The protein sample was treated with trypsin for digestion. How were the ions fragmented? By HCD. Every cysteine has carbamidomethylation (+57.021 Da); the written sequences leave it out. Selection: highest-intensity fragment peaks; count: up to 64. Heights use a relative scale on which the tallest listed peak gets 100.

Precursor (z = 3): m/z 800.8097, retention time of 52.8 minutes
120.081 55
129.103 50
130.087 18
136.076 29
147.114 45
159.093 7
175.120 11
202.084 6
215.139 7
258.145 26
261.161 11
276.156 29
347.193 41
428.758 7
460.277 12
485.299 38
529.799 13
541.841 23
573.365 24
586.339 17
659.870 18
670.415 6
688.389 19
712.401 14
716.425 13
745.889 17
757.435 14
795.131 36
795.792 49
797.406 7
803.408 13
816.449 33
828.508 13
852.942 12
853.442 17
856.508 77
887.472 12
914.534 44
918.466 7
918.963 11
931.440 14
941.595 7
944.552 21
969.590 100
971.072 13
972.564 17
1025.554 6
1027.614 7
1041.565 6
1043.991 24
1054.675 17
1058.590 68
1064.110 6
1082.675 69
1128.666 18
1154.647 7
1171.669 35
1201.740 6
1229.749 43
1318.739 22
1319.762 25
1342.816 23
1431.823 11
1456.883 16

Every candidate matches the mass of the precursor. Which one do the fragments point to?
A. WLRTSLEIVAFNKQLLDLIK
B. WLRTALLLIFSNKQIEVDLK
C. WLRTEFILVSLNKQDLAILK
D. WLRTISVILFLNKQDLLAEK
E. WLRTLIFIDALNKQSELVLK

The answer is D.

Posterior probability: 99%
Labelled peaks:
* 120.081 = immonium F
* 129.103 = y1-H2O
* 130.087 = y1-NH3
* 147.114 = y1
* 159.093 = immonium W
* 215.139 = internal TI
* 258.145 = y2-H2O
* 261.161 = internal LF
* 276.156 = y2
* 347.193 = y3
* 428.758 = b7 2+
* 460.277 = y4
* 485.299 = b8 2+
* 529.799 = y9 2+
* 541.841 = b9 2+
* 573.365 = y5
* 586.339 = y10 2+
* 659.870 = y11 2+
* 688.389 = y6
* 716.425 = y12 2+
* 757.435 = b6
* 795.131 = prec-NH3 3+
* 816.449 = y7
* 828.508 = a7
* 856.508 = b7
* 914.534 = b15 2+
* 941.595 = a8
* 944.552 = y8
* 969.590 = b8
* 971.072 = b16 2+
* 1027.614 = b17 2+
* 1041.565 = y9-NH3
* 1054.675 = a9
* 1058.590 = y9
* 1082.675 = b9
* 1154.647 = y10-NH3
* 1171.669 = y10
* 1229.749 = b10
* 1318.739 = y11
* 1342.816 = b11
* 1431.823 = y12
* 1456.883 = b12